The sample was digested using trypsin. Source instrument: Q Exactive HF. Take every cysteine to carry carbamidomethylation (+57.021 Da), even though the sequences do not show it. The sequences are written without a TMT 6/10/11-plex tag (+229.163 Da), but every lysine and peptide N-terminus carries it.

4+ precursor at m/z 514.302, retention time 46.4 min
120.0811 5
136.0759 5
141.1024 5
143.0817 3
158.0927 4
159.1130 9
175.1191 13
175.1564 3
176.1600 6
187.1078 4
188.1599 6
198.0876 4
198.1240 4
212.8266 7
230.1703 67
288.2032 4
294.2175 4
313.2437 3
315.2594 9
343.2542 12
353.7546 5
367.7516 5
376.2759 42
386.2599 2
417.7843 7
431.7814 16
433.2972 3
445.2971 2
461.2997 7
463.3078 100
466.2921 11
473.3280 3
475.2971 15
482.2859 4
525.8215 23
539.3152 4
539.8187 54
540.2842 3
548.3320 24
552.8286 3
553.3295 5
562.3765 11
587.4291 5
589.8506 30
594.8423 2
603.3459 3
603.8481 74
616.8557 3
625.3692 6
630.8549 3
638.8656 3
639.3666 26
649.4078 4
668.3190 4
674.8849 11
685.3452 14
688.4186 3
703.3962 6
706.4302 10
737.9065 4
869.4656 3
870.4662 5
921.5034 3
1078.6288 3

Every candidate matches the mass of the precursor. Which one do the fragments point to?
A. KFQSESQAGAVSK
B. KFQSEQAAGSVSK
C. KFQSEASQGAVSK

B; KFQSEQAAGSVSK. Totals of matched b and y ions: 10 for A, 16 for B and 10 for C.

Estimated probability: 99%
Peaks accounted for: [(120.0811, "immonium F"), (143.0817, "int(AA)"), (159.1130, "int(SV-28)"), (187.1078, "int(SV)"), (230.1703, "whole tag"), (294.2175, "b(1)^2+"), (367.7516, "b(2)^2+"), (376.2759, "y(1)"), (431.7814, "b(3)^2+"), (445.2971, "y(2)-18"), (463.3078, "y(2)"), (466.2921, "b(4)-18^2+"), (475.2971, "b(4)^2+"), (539.8187, "b(5)^2+"), (562.3765, "y(3)"), (587.4291, "b(1)"), (594.8423, "b(6)-18^2+"), (603.8481, "b(6)^2+"), (630.8549, "b(7)-17^2+"), (639.3666, "b(7)^2+"), (649.4078, "y(4)"), (674.8849, "b(8)^2+"), (688.4186, "y(5)-18"), (703.3962, "b(9)^2+"), (706.4302, "y(5)"), (737.9065, "b(10)-18^2+"), (1078.6288, "b(5)")]